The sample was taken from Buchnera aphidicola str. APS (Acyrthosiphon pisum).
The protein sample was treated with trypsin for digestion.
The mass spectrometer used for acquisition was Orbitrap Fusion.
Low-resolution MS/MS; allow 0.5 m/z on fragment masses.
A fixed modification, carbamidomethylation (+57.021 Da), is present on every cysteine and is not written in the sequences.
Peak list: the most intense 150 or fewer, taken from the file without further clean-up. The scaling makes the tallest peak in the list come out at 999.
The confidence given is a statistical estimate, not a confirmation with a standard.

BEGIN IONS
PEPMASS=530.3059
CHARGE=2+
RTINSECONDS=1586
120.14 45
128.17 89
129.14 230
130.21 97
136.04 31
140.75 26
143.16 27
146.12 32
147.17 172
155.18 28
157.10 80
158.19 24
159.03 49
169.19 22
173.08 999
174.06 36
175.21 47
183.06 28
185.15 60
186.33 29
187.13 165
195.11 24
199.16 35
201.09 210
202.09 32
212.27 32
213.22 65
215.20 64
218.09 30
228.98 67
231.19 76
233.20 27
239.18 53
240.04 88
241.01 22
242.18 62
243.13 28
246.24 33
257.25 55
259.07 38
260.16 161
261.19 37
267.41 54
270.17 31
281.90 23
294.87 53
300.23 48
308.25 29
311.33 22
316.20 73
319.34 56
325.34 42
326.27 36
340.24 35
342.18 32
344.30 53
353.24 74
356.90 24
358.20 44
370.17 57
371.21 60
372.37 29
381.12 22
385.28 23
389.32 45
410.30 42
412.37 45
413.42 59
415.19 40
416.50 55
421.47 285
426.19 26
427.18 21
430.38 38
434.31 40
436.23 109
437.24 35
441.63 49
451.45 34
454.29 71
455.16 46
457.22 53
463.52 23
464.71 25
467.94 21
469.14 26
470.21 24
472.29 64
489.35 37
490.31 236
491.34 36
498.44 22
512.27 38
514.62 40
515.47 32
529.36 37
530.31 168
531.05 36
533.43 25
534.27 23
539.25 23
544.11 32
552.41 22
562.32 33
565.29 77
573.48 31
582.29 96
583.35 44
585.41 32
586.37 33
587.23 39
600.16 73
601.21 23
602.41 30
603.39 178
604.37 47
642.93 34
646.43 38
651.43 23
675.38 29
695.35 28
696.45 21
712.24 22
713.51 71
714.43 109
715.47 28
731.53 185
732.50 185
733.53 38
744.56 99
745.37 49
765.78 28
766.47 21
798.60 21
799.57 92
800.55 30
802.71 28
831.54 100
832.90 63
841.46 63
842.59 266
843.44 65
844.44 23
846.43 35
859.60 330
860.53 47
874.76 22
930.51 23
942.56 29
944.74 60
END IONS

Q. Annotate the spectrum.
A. 147.17 y1+ +K, 260.16 y2+ +I, 389.32 y3+ +E, 490.31 y4+ +T, 603.39 y5+ +L, 731.53 y6+ +Q, 859.60 y7+ +Q, 201.09 b2+ +SI, 457.22 b4+ +QQ, 129.14 y1-H2O+, 472.29 y4-H2O+, 585.41 y5-H2O+, 714.43 y6-NH3+, 841.46 y7-H2O+, 421.47 y7-H2O++, 173.08 a2+, 491.34 y4+ isotope, 604.37 y5+ isotope, 715.47 y6-NH3+ isotope, 860.53 y7+ isotope

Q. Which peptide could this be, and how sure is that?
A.
#1 SIQQLTEIK (very high, 99%)